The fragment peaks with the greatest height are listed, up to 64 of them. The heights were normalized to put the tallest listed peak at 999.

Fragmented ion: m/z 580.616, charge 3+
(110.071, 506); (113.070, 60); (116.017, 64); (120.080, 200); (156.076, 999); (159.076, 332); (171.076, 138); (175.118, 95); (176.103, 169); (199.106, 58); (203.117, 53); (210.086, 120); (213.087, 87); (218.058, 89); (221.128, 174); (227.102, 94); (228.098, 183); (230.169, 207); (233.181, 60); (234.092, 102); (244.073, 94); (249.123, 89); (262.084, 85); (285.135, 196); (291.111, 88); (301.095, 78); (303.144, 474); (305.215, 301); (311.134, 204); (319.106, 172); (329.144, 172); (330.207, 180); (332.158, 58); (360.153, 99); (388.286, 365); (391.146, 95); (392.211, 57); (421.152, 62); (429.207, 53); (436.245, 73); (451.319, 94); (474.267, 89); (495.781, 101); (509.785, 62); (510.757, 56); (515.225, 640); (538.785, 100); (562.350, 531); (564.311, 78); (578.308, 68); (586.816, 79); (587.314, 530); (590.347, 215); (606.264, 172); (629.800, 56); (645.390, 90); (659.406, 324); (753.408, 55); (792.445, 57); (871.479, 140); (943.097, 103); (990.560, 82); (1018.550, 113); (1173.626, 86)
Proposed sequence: TGC(+57.02)TFPEK(+304.21)PDFH
Confidence: 99%
Elemental formula: C72[13C]7H115N17[15N]2O23S
Bond coverage: 8 of 11
Protein match: Adenosine kinase (ADK, P55263)
Organism: Homo sapiens
Order taken from the database: T1-G2, T4-F5, P9-D10
Marked peaks:
110.071 immonium H
120.080 immonium F
156.076 y1
159.076 b2
199.106 int(PE-CO)
213.087 int(PD)
218.058 int(GC(+57.02))
221.128 int(TF-CO)
227.102 int(PE)
234.092 int(C(+57.02)T-CO)
244.073 int(C(+57.02)T-H2O)
249.123 int(TF)
262.084 int(C(+57.02)T)
285.135 y2-H2O
291.111 a3
301.095 b3-H2O
303.144 y2
305.215 cleaved tag
319.106 b3
360.153 int(PDF)
474.267 y5++
515.225 y4
538.785 y6++
562.350 int(EK(+304.21))
578.308 y7-H2O++
587.314 y7++
645.390 int(K(+304.21)PD)
659.406 int(PEK(+304.21))
871.479 int(PEK(+304.21)PD)
1018.550 int(PEK(+304.21)PDF)
1173.626 y7

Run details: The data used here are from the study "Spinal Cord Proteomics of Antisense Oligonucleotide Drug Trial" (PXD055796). The specimen is from Homo sapiens. The sample: run type: fraction series; material: spinal cord tissue; extract: high-pH reversed-phase peptide fraction; fraction: 56. enzyme=trypsin. MS instrument: Orbitrap Astral | fragmentation: HCD.